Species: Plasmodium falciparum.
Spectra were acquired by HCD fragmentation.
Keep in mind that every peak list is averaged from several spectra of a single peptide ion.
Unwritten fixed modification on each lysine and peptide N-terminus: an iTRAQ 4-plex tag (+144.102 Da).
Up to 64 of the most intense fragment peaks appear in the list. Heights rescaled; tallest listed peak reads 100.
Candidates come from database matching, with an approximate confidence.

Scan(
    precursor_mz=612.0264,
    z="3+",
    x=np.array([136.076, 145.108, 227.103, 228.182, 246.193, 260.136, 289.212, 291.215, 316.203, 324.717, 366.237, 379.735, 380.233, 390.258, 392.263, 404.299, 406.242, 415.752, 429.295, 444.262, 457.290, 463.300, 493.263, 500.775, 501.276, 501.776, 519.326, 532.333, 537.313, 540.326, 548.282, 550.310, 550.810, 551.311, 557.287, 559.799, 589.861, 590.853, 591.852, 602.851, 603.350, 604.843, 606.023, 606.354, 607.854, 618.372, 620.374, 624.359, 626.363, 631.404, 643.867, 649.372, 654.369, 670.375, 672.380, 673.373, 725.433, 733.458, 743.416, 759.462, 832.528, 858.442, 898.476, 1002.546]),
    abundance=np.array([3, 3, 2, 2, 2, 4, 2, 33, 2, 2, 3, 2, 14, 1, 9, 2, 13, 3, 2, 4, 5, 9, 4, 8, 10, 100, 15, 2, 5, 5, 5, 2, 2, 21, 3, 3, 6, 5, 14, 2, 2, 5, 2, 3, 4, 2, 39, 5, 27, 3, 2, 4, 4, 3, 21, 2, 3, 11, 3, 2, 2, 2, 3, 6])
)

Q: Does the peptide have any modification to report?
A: No modification to report.

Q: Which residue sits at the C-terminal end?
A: K, that is, lysine.

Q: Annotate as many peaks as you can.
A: 145.108 whole tag; 260.136 b1; 291.215 y1; 316.203 b3++; 380.233 b4++; 406.242 y2; 415.752 b5++; 444.262 b6++; 493.263 b7-NH3++; 501.776 b7++; 519.326 y3; 532.333 b2; 551.311 b8++; 603.350 y4-NH3; 606.023 parent-H2O+++; 606.354 parent-NH3+++; 607.854 b9++; 620.374 y4; 631.404 b3; 649.372 b10-H2O++; 733.458 y5; 759.462 b4; 832.528 y6; 1002.546 b7

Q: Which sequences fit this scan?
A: DKVQAGDVITIDK - 0.99

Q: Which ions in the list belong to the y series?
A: y1, y2, y3, y4, y5 and y6.

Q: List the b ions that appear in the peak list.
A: b1, b2, b3, b4, b5, b6, b7, b8 and b9.